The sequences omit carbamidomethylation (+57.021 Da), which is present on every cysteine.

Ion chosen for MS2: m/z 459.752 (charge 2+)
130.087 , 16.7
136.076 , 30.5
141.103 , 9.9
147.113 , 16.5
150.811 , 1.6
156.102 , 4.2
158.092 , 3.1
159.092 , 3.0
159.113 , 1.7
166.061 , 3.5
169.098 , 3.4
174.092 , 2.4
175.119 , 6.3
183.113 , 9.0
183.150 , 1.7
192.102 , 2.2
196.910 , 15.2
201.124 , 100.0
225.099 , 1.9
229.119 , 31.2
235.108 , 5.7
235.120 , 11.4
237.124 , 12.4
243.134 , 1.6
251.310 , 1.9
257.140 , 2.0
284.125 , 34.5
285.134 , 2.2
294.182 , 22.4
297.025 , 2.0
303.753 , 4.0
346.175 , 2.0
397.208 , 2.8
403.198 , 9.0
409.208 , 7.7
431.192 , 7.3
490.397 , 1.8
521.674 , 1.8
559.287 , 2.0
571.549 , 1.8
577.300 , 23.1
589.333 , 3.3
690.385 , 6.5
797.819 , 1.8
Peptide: DLLPADFK
Confidence: 98%
Explained intensity: 65%
Termini: one end was not made by the enzyme
Order not fixed by the main ion series: D1-L2, P4-A5
Peak labels: 201.12 = a2; 284.13 = internal PAD; 229.12 = b2; 577.30 = y5; 294.18 = y2; 130.09 = y1-NH3; 147.11 = y1; 141.10 = internal PA-CO; 409.21 = y3; 431.19 = internal PADF; 690.39 = y6; 169.10 = internal PA; 397.21 = internal LPAD; 559.29 = y5-H2O

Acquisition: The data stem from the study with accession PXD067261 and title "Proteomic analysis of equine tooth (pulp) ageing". Origin (species): Equus caballus. The digestion used trypsin. Instrument | Q Exactive HF.